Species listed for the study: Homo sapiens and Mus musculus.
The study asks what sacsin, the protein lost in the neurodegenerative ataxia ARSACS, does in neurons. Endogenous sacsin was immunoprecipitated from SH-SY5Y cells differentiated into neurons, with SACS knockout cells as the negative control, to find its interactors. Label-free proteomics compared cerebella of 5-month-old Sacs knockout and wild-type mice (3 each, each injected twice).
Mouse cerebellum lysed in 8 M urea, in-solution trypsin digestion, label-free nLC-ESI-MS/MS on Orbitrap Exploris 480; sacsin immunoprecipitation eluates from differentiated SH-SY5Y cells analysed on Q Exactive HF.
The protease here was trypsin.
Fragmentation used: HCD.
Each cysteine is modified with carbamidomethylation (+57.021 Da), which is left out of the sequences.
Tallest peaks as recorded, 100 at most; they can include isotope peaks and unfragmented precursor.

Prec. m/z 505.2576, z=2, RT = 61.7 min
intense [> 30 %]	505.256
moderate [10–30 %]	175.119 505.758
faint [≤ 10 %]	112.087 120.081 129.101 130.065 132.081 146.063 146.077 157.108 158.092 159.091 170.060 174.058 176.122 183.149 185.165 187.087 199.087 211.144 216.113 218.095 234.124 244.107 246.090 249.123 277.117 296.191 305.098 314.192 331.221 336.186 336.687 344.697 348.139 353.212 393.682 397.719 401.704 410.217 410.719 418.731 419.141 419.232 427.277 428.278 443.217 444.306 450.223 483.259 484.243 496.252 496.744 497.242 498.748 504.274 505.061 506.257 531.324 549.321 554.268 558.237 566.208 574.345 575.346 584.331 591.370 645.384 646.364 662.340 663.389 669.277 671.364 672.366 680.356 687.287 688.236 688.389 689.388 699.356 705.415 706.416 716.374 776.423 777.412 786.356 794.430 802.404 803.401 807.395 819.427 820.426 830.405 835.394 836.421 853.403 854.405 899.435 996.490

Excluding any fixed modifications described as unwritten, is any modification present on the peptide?
Yes, namely acetylation on the N-terminus.

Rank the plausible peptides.
[+42.0106]-MMNFLRR [99%]

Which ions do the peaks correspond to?
* 175.119 = y(1) +R
* 331.221 = y(2) +R
* 444.306 = y(3) +L
* 591.370 = y(4) +F
* 296.191 = y(4)^2
* 705.415 = y(5) +N
* 353.212 = y(5)^2
* 418.731 = y(6)^2 +M
* 174.058 = b(1) +[+42.0106]-M
* 305.098 = b(2) +M
* 419.141 = b(3) +N
* 566.208 = b(4) +F
* 835.394 = b(6) +LR
* 157.108 = y(1)-H2O
* 158.092 = y(1)-NH3
* 314.192 = y(2)-NH3
* 427.277 = y(3)-NH3
* 574.345 = y(4)-NH3
* 688.389 = y(5)-NH3
* 344.697 = y(5)-NH3^2
* 819.427 = y(6)-NH3
* 410.217 = y(6)-NH3^2
* 146.063 = a(1)
* 807.395 = a(6)
* 496.252 = parent-H2O^2
* 496.744 = parent-NH3^2
* 505.256 = parent^2
* 218.095 = MN-CO internal
* 246.090 = MN internal
* 112.087 = immonium R-NH3
* 120.081 = immonium F
* 176.122 = y(1) iso1
* 410.719 = y(6)-NH3^2 iso1
* 419.232 = y(6)^2 iso1
* 428.278 = y(3)-NH3 iso1
* 497.242 = parent-NH3^2 iso1
* 505.758 = parent^2 iso1
* 506.257 = parent^2 iso2
* 575.346 = y(4)-NH3 iso1
* 689.388 = y(5)-NH3 iso1
* 706.416 = y(5) iso1
* 820.426 = y(6)-NH3 iso1
Looks chimeric with: GWFEPIVEDMHR [z=3] - b(2) 244.107, y(3) 443.217, y(5) 687.287, y(6) 786.356, y(7) 899.435, y(8) 996.490